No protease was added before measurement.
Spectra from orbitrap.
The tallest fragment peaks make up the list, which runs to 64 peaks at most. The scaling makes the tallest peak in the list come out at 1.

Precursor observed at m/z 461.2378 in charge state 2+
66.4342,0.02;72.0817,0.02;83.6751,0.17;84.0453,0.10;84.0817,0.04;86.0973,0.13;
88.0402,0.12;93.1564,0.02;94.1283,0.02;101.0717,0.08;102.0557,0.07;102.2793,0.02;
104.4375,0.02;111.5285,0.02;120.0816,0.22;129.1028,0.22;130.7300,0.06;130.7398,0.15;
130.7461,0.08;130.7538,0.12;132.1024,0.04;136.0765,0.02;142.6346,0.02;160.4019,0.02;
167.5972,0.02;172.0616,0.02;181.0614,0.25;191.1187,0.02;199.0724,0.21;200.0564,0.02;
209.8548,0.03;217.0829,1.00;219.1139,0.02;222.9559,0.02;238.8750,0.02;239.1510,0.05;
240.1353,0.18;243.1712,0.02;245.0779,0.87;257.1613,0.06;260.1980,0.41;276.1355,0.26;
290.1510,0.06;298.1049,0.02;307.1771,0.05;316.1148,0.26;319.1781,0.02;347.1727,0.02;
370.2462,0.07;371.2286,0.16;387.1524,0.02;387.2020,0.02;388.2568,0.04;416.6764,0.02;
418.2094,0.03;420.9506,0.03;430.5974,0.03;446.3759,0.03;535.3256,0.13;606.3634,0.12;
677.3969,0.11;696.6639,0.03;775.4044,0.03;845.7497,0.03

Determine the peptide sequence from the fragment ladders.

The precursor ion (m/z 461.2378, charge 2+) has a neutral mass of 920.461 Da.

y ions, from the C-terminus, starting at water plus a proton (19.018):
y1 132.1024: +113.0846 = L/I
y2 260.1980: +128.0956 = K
y3 388.2568: +128.0588 = Q
y4 535.3256: +147.0688 = F
y5 606.3634: +71.0378 = A
y6 677.3969: +71.0335 = A
Interval from the last y ion to the full peptide (MH+): 244.07 = a gap that could be D + E, or M(+15.99) + P

From the N-terminus, the b series, with one proton (1.007) as its origin:
b2 245.0779: +244.0706 = a gap that could be D + E, or M(+15.99) + P
b3 316.1148: +71.0369 = A
b4 387.1524: +71.0376 = A

Reading, N- to C-terminus: [244.0706 Da]AAFQKL (unresolved stretches are given as masses). L stands for leucine or isoleucine, which have the same mass.

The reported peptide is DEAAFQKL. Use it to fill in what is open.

DE weighs 244.070, for the gap of 244.0706.
Its calculated mass is 920.460 Da, and the precursor gives 920.461.

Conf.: 99%
Interpreted peaks:
| m/z | ion |
|---|---|
| 84.0453 | imm. E-H2O |
| 84.0817 | imm. K-NH3 |
| 86.0973 | imm. L/I |
| 88.0402 | a1 |
| 101.0717 | imm. Q |
| 102.0557 | imm. E |
| 120.0816 | imm. F |
| 132.1024 | y1 |
| 191.1187 | int AF-CO |
| 217.0829 | a2 |
| 219.1139 | int AF |
| 243.1712 | y2-NH3 |
| 245.0779 | b2 |
| 257.1613 | int QK |
| 260.1980 | y2 |
| 276.1355 | int FQ |
| 290.1510 | int AAF |
| 298.1049 | b3-H2O |
| 316.1148 | b3 |
| 347.1727 | int AFQ |
| 370.2462 | y3-H2O |
| 371.2286 | y3-NH3 |
| 387.1524 | b4 |
| 388.2568 | y3 |
| 418.2094 | int AAFQ |
| 535.3256 | y4 |
| 606.3634 | y5 |
| 677.3969 | y6 |